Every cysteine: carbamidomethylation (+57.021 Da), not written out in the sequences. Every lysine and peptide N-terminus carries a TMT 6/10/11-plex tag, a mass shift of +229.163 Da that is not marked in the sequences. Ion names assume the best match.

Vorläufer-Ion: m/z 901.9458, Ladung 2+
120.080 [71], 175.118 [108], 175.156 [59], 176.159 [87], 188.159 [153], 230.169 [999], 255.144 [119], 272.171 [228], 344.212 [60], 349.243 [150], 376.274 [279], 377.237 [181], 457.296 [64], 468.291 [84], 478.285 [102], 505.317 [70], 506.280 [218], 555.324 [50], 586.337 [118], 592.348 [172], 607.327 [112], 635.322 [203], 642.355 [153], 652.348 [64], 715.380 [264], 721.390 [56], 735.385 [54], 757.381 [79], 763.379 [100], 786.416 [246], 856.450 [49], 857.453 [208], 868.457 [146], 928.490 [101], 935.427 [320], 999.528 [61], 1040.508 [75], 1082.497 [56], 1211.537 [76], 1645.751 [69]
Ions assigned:
m/z 376.274: y1 +K
m/z 505.317: y2 +E
m/z 592.348: y3 +S
m/z 721.390: y4 +E
m/z 868.457: y5 +F
m/z 1040.508: y7 +GD
m/z 377.237: b1 +F
m/z 506.280: b2 +E
m/z 635.322: b3 +E
m/z 763.379: b4 +Q
m/z 935.427: b6 +GD
m/z 1082.497: b7 +F
m/z 1211.537: b8 +E
m/z 349.243: a1
m/z 478.285: a2
m/z 607.327: a3
m/z 735.385: a4
m/z 120.080: immonium F
m/z 230.169: tag ion
Best candidate: FEEQGDFESEK
Conf.: high
Mods: only the fixed ones
Chemical formula: C74[13C]8H121N15[15N]2O28
Backbone bonds with an ion: 9 of 10
Source protein: Oxysterol-binding protein-related protein 8 (OSBPL8, Q9BZF1)
Position in protein: 675-685
Taxon: Homo sapiens
Residues whose order the peaks leave open: G5-D6

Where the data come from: The sample comes from Homo sapiens. Sample details: strain: KKU-213; material: biliary tract cancer cells; extract: whole proteome. Digestion was done with trypsin. Recorded on Q Exactive.